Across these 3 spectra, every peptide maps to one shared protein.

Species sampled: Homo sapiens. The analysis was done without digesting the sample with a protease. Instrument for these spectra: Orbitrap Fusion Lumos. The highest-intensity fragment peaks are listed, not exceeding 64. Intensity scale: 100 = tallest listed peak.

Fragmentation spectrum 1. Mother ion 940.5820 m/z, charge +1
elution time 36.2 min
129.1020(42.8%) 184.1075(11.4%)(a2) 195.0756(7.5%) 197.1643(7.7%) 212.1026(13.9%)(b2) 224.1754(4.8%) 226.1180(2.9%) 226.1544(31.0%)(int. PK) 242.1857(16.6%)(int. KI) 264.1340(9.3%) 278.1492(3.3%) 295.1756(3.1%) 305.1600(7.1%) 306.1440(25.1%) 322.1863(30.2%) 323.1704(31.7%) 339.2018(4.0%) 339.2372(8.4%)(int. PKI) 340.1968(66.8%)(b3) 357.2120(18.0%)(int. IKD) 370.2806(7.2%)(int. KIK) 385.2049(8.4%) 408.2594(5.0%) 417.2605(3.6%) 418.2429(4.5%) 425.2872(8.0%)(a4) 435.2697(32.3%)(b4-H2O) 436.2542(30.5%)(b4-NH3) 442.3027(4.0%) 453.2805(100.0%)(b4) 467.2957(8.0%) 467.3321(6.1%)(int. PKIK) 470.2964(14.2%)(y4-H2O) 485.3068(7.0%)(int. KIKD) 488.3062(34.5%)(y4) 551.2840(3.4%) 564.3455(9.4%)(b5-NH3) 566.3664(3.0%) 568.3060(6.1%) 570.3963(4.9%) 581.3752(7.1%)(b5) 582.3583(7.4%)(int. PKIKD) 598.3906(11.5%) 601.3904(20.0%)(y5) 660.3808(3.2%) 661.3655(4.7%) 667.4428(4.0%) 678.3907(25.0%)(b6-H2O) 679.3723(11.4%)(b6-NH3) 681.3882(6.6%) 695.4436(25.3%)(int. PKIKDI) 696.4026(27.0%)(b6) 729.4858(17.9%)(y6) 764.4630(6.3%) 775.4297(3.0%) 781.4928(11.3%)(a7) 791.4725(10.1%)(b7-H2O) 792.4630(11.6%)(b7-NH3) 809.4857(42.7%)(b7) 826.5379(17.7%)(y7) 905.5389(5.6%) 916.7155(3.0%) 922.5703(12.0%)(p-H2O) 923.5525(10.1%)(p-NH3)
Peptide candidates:
1. NPKIKDIL (very high)

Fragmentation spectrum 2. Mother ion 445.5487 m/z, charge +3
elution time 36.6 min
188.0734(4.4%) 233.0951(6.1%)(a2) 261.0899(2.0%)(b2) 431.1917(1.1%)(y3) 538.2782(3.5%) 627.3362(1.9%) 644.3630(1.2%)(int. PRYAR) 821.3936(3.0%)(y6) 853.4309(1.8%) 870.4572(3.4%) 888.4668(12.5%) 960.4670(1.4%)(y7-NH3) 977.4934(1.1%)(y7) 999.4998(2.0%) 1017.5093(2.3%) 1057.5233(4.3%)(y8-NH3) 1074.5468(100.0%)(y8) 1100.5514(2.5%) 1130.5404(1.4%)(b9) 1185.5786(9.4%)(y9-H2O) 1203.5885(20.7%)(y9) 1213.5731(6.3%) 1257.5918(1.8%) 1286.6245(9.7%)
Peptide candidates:
1. MEPRYARPEW (very high)

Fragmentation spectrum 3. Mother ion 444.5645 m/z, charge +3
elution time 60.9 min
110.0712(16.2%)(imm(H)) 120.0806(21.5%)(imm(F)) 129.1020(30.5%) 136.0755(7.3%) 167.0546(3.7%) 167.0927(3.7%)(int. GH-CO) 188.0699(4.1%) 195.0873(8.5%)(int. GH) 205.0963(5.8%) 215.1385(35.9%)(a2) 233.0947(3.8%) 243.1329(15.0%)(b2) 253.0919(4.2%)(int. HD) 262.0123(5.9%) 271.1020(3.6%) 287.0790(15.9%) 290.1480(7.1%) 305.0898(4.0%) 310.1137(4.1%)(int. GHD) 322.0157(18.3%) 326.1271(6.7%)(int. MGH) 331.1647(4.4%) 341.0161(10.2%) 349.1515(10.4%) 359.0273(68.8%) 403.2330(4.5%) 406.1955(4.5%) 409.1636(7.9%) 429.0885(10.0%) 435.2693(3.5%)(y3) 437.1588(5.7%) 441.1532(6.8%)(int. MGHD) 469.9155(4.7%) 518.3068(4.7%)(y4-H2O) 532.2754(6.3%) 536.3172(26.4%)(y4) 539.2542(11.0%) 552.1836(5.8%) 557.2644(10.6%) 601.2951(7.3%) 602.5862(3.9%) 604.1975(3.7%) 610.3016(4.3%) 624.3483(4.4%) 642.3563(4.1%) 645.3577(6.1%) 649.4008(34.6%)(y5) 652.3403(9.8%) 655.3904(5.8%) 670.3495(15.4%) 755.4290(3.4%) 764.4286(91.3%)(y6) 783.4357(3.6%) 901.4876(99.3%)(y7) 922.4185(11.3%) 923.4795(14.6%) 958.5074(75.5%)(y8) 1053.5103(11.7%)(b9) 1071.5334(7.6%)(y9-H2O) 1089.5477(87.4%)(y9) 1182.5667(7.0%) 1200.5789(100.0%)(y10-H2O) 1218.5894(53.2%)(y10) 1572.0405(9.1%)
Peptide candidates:
1. LEMGHDITRLF (very high)

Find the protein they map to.
DNA-directed RNA polymerase II subunit RPB1 (POLR2A, P24928).